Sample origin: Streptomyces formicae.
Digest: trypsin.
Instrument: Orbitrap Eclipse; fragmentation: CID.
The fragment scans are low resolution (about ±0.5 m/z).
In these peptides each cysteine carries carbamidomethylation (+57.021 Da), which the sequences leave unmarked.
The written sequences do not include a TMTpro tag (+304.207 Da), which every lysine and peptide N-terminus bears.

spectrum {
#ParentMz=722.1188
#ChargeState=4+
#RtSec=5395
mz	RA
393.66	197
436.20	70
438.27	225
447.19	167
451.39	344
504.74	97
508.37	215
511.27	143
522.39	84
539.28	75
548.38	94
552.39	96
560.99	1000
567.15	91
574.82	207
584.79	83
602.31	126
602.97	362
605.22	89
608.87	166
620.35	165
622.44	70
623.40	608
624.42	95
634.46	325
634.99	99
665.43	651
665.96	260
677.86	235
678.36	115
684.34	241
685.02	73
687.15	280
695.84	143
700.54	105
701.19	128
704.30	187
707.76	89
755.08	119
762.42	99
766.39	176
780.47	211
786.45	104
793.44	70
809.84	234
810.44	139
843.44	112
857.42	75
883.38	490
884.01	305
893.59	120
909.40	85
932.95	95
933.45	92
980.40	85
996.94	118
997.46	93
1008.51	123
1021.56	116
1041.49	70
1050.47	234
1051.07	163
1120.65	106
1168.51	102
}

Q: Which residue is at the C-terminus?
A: K (lysine).

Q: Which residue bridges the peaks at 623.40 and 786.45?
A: The peaks are 163.05 apart, matching tyrosine (Y) with residue mass 163.06.

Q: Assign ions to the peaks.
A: 451.39 y1, 508.37 y2, 623.40 y3, 786.45 y4, 857.42 y5, 766.39 y11²⁺, 809.84 y12²⁺, 883.38 y13²⁺, 932.95 y14²⁺, 996.94 y15²⁺, 780.47 b5, 893.59 b6, 1021.56 b7, 1120.65 b8, 560.99 b8²⁺, 634.46 b9²⁺, 677.86 b10²⁺, 843.44 b13²⁺, 1050.47 b17²⁺, 762.42 b5-H2O, 1041.49 b17-H2O²⁺, 665.43 a4, 624.42 y3+i

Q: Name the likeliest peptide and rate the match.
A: {"SLTSSIQVFSDDTDLDAYDGK": 0.99}

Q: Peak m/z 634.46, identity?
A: m/z: 634.46 | Ion: b9²⁺ | Description: the first 9 residues (SLTSSIQVF), charge 2+

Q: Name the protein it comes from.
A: Uncharacterized protein (KY5_5610, A0A291QGE9), residues 6 to 26.

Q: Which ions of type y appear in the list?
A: y1, y2, y3, y4, y5, y11, y12, y13, y14 and y15.

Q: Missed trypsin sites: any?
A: No missed sites.